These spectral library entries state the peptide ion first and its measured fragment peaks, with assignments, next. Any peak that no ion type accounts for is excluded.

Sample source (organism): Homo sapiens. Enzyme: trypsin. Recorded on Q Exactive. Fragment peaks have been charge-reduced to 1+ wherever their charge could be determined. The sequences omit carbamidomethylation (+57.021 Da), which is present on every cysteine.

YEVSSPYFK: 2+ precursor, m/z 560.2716
84.081 39 K-NH3 immonium
102.055 32 E immonium
120.081 26 F immonium
129.102 39 y1-H2O
136.076 999 Y immonium
233.128 25 PY-CO internal
261.123 74 PY internal
265.118 565 a2
293.112 309 b2
294.181 108 y2
408.190 19 PYF internal
554.299 181 y4
641.329 75 y5
728.367 136 y6
827.425 218 y7
956.465 26 y8
Reliability: 99%